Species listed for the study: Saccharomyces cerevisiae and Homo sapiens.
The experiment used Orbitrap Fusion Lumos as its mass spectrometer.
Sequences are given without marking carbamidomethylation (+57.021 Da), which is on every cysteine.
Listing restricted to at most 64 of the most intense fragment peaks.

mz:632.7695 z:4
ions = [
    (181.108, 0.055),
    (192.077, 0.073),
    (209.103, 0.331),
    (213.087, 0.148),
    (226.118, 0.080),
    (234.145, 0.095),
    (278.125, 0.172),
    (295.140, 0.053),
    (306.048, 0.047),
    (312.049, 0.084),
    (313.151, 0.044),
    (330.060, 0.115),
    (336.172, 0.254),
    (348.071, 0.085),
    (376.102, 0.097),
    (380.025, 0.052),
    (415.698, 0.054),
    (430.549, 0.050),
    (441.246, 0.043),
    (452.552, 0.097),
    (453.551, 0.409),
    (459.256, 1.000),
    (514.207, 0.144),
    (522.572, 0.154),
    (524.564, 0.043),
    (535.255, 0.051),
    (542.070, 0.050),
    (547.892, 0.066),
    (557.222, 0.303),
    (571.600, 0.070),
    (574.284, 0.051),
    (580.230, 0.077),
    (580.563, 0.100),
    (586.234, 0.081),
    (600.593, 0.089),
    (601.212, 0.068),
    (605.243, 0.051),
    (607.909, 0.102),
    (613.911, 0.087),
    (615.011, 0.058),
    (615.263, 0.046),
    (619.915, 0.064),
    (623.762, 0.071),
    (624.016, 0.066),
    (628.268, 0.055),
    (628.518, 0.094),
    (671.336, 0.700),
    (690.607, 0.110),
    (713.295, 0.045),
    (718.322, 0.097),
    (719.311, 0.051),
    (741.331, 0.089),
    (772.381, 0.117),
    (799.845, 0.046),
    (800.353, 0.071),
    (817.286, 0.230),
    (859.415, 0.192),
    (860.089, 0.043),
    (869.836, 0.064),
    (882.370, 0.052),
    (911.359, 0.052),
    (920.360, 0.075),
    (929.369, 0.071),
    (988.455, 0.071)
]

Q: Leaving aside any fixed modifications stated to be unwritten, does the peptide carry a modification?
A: Yes - phosphorylation on S3.

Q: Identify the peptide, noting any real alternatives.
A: AHS(+79.97)PQTDLKDDHDESTPDPQSK
Certainty: 99%
Next best: none

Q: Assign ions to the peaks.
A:
- y2, 234.145
- y4, 459.256
- y5, 574.284
- y6, 671.336
- y6^2, 336.172
- y7, 772.381
- y8, 859.415
- y9, 988.455
- y14^2, 799.845
- y19^3, 718.322
- y21^4, 615.011
- b2, 209.103
- b3, 376.102
- b5, 601.212
- b7, 817.286
- b12^2, 713.295
- b13^3, 514.207
- b14^3, 557.222
- b15^3, 586.234
- b16^2, 929.369
- b16^3, 619.915
- b18^3, 690.607
- y4-18, 441.246
- b3-98, 278.125
- b7-98, 719.311
- b15-18^2, 869.836
- b16-18^2, 920.360
- a2, 181.108
- parent-18^4, 628.268
- parent-17^4, 628.518
- int. PD, 213.087
- int. PQ, 226.118
- int. PQS-18, 295.140
- int. PQS, 313.151
- y21^4+i, 615.263
- y14^2+i, 800.353